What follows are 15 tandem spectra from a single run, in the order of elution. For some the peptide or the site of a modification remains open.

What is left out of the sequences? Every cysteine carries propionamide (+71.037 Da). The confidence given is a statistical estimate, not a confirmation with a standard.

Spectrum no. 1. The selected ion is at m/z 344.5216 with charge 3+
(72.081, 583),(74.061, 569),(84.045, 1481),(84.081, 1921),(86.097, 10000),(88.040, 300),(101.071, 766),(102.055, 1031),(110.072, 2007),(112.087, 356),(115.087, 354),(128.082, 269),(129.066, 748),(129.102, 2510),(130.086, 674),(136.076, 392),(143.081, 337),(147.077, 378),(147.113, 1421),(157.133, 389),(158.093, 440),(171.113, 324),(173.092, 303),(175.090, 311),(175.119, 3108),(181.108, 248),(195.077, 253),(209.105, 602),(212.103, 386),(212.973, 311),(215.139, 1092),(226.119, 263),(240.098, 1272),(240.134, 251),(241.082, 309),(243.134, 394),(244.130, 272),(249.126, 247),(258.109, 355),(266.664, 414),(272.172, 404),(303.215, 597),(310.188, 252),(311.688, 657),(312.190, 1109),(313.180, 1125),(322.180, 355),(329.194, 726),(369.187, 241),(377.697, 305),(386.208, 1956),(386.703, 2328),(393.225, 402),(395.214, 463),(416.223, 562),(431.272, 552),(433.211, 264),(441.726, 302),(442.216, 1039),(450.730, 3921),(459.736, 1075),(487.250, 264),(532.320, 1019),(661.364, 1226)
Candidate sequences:
  IEQETQKR - 99%
Modifications: none; Neutral mass: 1030.543 Da
Interpreted peaks: 74.061 Imm-T | 84.045 Imm-E-H2O | 84.081 Imm-K-NH3 | 86.097 Imm-L/I | 101.071 Imm-Q | 102.055 Imm-E | 112.087 Imm-R-NH3 | 158.093 y1-NH3 | 175.119 y1 | 215.139 a2 | 240.098 int. EQ-H2O | 243.134 b2 | 258.109 int. EQ | 266.664 y4++ | 303.215 y2 | 322.180 y5-H2O++ | 386.208 y6-H2O++ | 386.703 y6-NH3++ | 395.214 y6++ | 431.272 y3 | 450.730 y7-H2O++ | 459.736 y7++ | 487.250 int. ETQK | 532.320 y4 | 661.364 y5

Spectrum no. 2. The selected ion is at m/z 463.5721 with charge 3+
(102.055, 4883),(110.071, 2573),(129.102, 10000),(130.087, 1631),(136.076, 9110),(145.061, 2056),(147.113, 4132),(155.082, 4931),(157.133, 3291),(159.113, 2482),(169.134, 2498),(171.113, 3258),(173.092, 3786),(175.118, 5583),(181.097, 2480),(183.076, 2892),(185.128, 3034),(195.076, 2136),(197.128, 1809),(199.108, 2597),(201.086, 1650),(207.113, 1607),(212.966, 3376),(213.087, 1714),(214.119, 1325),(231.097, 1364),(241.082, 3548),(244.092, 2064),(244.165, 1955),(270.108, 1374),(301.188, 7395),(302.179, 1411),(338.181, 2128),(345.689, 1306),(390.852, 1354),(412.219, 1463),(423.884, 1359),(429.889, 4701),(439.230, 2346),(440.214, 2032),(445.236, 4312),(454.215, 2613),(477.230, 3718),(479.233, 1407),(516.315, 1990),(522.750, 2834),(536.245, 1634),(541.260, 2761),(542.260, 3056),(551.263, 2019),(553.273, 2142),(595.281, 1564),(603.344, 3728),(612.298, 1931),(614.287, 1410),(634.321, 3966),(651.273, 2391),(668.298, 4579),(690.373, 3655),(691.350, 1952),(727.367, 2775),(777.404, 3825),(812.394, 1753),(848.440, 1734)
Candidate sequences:
  TPVNEASSSSKPGK - 99%
Modifications: none; Neutral mass: 1387.694 Da
Interpreted peaks: 102.055 Imm-E | 129.102 y1-H2O | 130.087 y1-NH3 | 147.113 y1 | 171.113 a2 | 181.097 b2-H2O | 199.108 b2 | 301.188 y3 | 302.179 y6++ | 345.689 y7++ | 412.219 b4 | 429.889 y13+++ | 440.214 int. PVNE | 516.315 y5 | 536.245 b11-NH3++ | 541.260 b5 | 595.281 b6-NH3 | 603.344 y6 | 612.298 b6 | 690.373 y7 | 777.404 y8 | 848.440 y9

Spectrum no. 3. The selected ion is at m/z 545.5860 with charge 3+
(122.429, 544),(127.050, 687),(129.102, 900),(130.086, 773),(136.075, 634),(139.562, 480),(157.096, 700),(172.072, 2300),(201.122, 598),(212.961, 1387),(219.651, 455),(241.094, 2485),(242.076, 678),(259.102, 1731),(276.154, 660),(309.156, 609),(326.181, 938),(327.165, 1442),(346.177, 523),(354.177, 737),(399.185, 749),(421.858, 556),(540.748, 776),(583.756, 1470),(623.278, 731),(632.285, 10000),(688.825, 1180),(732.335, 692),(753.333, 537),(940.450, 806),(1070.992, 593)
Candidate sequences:
  GNSLPSSGEACREEK - 90%
Modifications: only the fixed ones; Neutral mass: 1633.736 Da
Interpreted peaks: 129.102 y1-H2O | 130.086 y1-NH3 | 172.072 b2 | 201.122 int. SL | 241.094 b3-H2O | 242.076 b3-NH3 | 259.102 b3 | 276.154 y2 | 354.177 b4-H2O | 583.756 y10++ | 623.278 y11-H2O++ | 632.285 y11++ | 688.825 y12++ | 732.335 y13++

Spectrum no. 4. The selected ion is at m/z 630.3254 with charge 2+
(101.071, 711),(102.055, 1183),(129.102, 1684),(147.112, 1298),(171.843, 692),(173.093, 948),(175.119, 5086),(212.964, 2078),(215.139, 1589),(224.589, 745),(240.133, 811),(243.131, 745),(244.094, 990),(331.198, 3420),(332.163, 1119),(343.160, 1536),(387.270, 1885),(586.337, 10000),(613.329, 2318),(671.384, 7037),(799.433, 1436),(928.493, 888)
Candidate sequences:
  LAM[Oxidation]EQPAAVASR - 90%
Modifications: oxidation on M3; Neutral mass: 1258.636 Da
Interpreted peaks: 101.071 Imm-Q | 102.055 Imm-E | 175.119 y1 | 240.133 int. PAA | 332.163 b3 | 671.384 y7 | 799.433 y8 | 928.493 y9

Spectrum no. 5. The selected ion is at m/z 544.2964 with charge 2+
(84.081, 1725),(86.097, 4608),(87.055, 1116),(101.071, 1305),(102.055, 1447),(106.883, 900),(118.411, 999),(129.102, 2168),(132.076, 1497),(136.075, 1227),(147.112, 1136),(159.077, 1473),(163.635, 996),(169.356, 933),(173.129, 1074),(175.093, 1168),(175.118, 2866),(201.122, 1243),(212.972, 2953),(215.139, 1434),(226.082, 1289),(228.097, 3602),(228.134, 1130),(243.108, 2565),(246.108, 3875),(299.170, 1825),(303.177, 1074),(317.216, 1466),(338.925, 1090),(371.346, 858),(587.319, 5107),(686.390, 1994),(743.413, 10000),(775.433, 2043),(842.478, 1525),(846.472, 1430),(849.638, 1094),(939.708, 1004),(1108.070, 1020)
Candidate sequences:
  TGSVGVGNLQR - 99%
Modifications: none; Neutral mass: 1086.578 Da
Interpreted peaks: 86.097 Imm-L/I | 87.055 Imm-N | 101.071 Imm-Q | 159.077 b2 | 175.118 y1 | 228.097 b3-H2O | 228.134 int. NL | 246.108 b3 | 303.177 y2 | 587.319 y5 | 686.390 y6 | 743.413 y7 | 842.478 y8

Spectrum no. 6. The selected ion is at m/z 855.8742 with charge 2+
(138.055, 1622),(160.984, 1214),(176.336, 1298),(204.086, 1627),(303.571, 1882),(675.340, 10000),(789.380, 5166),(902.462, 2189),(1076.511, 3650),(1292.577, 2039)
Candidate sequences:
  MTGESECLNPSTQSR - 90%
Modifications: only the fixed ones; Neutral mass: 1709.734 Da
Interpreted peaks: 675.340 y6 | 789.380 y7 | 902.462 y8 | 1076.511 y9 | 1292.577 y11

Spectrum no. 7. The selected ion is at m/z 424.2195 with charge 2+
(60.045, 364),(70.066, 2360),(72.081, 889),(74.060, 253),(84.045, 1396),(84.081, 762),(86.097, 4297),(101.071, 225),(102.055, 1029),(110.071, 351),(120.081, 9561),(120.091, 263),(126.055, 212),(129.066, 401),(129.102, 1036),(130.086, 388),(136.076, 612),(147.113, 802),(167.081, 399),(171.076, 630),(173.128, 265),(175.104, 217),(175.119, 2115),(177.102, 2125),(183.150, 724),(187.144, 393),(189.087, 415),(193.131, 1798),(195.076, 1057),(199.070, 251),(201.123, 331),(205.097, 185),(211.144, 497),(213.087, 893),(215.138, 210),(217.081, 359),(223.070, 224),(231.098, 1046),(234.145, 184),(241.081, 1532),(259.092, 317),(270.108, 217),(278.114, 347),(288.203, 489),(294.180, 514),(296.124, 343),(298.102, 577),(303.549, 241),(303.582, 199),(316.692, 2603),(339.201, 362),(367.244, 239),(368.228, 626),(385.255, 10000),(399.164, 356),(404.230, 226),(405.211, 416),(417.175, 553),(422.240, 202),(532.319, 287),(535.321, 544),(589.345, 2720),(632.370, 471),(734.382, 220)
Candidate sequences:
  EEGFPIR - 99%
Modifications: none; Neutral mass: 846.424 Da
Interpreted peaks: 70.066 Imm-P | 84.045 Imm-E-H2O | 86.097 Imm-L/I | 102.055 a1 | 120.081 Imm-F | 175.119 y1 | 177.102 int. GF-CO | 183.150 int. PI-CO | 205.097 int. GF | 211.144 int. PI | 231.098 a2 | 241.081 b2-H2O | 259.092 b2 | 288.203 y2 | 298.102 b3-H2O | 367.244 y3-H2O | 368.228 y3-NH3 | 385.255 y3 | 532.319 y4 | 589.345 y5

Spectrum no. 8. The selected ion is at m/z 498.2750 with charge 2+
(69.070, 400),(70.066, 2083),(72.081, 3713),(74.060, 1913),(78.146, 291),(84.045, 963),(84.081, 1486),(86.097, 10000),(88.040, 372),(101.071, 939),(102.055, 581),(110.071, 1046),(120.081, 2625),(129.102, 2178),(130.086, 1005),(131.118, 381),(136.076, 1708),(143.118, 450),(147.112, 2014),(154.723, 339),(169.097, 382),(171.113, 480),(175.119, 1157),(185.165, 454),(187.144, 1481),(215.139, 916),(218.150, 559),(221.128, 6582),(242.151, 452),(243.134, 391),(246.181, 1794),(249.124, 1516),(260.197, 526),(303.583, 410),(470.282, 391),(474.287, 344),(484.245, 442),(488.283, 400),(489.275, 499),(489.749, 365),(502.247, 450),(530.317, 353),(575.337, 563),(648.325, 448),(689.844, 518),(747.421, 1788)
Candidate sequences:
  TFTATLDVK - 99%
Modifications: none; Neutral mass: 994.535 Da
Interpreted peaks: 72.081 Imm-V | 74.060 a1 | 84.081 Imm-K-NH3 | 86.097 Imm-L/I | 88.040 Imm-D | 120.081 Imm-F | 129.102 y1-H2O | 130.086 y1-NH3 | 147.112 y1 | 187.144 int. TL-CO | 215.139 int. TL | 221.128 a2 | 246.181 y2 | 249.124 b2 | 474.287 y4 | 489.275 prec-H2O++ | 575.337 y5 | 747.421 y7

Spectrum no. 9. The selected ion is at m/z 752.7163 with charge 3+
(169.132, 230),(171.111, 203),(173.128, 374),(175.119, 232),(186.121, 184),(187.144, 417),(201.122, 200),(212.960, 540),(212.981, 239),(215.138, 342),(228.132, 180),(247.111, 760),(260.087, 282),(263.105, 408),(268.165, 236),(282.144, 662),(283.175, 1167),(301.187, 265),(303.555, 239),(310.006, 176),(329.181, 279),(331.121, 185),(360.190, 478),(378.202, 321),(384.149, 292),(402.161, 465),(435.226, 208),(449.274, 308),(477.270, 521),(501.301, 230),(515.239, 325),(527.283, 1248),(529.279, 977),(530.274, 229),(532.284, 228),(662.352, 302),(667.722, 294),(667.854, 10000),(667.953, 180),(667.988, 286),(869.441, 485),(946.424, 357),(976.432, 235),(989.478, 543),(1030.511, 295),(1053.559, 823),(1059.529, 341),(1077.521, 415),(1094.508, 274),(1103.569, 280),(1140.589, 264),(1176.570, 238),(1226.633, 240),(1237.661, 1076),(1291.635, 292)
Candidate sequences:
  VALSGQQQGPPVAEM[Oxidation]M[Oxidation]VSLGPK - 60%
Neutral mass: 2255.127 Da
Interpreted peaks: 171.111 b2 | 283.175 y3-H2O | 301.187 y3 | 501.301 y5 | 869.441 b9 | 1030.511 y10-CH4SO | 1094.508 y10 | 1176.570 y11-NH3 | 1226.633 y12-CH4SO

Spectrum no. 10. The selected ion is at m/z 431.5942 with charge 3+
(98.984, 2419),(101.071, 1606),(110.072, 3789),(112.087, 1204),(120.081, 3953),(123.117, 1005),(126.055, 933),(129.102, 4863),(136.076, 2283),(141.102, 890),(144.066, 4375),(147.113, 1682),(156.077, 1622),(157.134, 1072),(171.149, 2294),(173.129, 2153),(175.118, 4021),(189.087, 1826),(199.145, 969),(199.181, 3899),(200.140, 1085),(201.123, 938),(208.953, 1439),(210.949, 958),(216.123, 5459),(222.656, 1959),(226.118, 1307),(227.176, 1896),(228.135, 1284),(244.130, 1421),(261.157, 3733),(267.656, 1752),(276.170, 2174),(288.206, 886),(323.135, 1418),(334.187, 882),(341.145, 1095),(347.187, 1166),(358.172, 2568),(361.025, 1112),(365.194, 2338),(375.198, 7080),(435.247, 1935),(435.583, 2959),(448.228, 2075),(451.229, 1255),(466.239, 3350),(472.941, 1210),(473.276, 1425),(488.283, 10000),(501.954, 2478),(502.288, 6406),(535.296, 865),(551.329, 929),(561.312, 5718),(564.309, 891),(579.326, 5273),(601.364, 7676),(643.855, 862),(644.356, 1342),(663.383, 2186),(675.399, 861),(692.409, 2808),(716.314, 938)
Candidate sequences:
  NLHTLILINNK - 99%
Modifications: none; Neutral mass: 1291.761 Da
Interpreted peaks: 110.072 Imm-H | 129.102 y1-H2O | 147.113 y1 | 199.181 int. LI-CO | 200.140 a2 | 227.176 int. LI | 228.135 b2 | 244.130 y2-NH3 | 261.157 y2 | 347.187 b3-H2O | 358.172 y3-NH3 | 365.194 b3 | 375.198 y3 | 448.228 b4-H2O | 466.239 b4 | 488.283 y4 | 551.329 a5 | 561.312 b5-H2O | 579.326 b5 | 601.364 y5 | 692.409 b6

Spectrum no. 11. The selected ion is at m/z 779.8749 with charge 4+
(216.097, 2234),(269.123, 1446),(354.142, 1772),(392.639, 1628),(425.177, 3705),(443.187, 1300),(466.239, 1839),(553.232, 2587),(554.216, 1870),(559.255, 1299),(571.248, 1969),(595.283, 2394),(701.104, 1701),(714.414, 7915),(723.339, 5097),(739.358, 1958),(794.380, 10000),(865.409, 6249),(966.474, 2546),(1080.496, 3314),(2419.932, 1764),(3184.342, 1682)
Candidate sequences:
  QGGQAEPLQKEELQSGVDAANTAAQEYQR - 90%
Modifications: none; Neutral mass: 3115.470 Da
Interpreted peaks: 216.097 int. QS | 354.142 b4-NH3 | 425.177 b5-NH3 | 466.239 y3 | 553.232 b6-H2O | 554.216 b6-NH3 | 571.248 b6 | 595.283 y4 | 723.339 y5 | 794.380 y6 | 865.409 y7 | 966.474 y8 | 1080.496 y9

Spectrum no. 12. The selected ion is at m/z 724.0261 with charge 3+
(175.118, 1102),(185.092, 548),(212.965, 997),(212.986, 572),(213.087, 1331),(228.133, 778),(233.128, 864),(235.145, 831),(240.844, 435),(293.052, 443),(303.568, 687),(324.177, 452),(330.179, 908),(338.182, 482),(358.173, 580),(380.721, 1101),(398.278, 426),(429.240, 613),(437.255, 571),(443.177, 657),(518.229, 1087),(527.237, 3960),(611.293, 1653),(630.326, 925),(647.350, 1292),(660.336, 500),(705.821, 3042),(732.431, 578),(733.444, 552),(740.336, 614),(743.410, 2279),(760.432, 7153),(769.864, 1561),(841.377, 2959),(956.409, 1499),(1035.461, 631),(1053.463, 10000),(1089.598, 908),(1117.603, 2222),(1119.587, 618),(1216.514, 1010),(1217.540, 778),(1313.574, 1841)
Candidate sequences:
  KYQLNLPPYPDTECVYR - 99%
Modifications: only the fixed ones; Neutral mass: 2169.056 Da
Interpreted peaks: 175.118 y1 | 185.092 int. PD-CO | 213.087 int. PD | 228.133 int. LN | 324.177 b5++ | 338.182 y2 | 358.173 int. PPY | 380.721 b6++ | 429.240 b7++ | 437.255 y3 | 443.177 int. PDTE | 518.229 y8-H2O++ | 527.237 y8++ | 611.293 y4 | 630.326 b5-NH3 | 647.350 b5 | 705.821 y11++ | 740.336 y5 | 743.410 b6-NH3 | 760.432 b6 | 841.377 y6 | 956.409 y7 | 1035.461 y8-H2O | 1053.463 y8 | 1089.598 a9 | 1117.603 b9 | 1216.514 y9 | 1313.574 y10

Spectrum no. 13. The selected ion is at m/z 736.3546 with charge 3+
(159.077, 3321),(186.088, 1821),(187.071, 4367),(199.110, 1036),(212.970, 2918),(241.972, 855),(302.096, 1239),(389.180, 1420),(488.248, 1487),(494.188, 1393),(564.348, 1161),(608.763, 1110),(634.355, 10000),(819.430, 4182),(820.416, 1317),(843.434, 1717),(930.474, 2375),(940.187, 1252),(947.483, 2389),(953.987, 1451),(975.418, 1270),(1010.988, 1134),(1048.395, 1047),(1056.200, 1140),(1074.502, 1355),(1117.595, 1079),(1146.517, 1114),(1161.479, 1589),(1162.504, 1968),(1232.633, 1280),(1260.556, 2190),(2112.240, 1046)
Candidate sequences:
  GEDGYGFHLNAVQGQPGSFVK - 90%
Modifications: none; Neutral mass: 2206.042 Da
Interpreted peaks: 159.077 a2 | 186.088 int. NA | 187.071 b2 | 302.096 b3 | 389.180 int. PGSF | 488.248 int. PGSFV | 634.355 y6 | 819.430 y8 | 843.434 y16++ | 930.474 y9-NH3 | 947.483 y9 | 1010.988 y19++ | 1117.595 y11 | 1161.479 b11 | 1260.556 b12

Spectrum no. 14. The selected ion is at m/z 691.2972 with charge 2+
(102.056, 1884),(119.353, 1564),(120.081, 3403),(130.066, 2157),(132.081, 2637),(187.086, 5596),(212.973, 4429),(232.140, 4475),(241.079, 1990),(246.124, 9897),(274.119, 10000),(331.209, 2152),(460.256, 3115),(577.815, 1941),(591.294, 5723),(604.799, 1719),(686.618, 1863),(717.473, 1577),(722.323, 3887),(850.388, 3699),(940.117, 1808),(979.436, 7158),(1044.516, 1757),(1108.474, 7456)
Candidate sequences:
  SWEEQMMEVGR - 99%
Modifications: none; Neutral mass: 1380.580 Da
Interpreted peaks: 102.056 Imm-E | 232.140 y2 | 246.124 a2 | 274.119 b2 | 331.209 y3 | 460.256 y4 | 591.294 y5 | 722.323 y6 | 850.388 y7 | 979.436 y8 | 1108.474 y9

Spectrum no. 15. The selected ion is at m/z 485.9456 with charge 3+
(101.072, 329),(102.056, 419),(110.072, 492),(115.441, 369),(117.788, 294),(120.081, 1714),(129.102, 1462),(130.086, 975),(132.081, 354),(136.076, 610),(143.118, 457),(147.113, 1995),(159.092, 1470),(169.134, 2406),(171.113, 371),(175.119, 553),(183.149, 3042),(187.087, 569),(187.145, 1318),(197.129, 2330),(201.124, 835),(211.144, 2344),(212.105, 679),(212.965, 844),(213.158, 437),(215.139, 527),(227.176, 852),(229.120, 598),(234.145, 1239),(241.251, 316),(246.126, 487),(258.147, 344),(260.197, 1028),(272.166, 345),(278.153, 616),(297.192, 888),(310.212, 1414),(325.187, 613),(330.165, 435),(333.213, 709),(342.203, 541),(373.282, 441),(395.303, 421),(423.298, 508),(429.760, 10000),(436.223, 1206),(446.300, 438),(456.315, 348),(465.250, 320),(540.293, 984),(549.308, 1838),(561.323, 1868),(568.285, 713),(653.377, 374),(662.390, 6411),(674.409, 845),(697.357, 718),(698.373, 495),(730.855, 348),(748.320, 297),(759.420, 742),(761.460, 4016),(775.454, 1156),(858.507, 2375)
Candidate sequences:
  LGWPGGITLDLVSK - 99%
Modifications: none; Neutral mass: 1454.815 Da
Interpreted peaks: 129.102 y1-H2O | 130.086 y1-NH3 | 143.118 a2 | 147.113 y1 | 159.092 Imm-W | 171.113 b2 | 215.139 y4-NH3++ | 234.145 y2 | 333.213 y3 | 446.300 y4 | 540.293 a6 | 561.323 y5 | 568.285 b6 | 674.409 y6 | 775.454 y7

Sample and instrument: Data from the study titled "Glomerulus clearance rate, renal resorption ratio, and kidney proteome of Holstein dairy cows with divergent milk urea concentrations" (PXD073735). Species sampled: Bos taurus. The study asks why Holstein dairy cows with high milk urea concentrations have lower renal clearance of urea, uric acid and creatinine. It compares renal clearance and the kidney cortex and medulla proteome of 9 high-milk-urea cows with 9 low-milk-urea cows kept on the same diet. Conditions of this sample: strain: German Holstein; material: kidney cortex and medulla; medium: total mixed ration, 15% crude protein. Digested with trypsin. Data acquired on Q Exactive HF.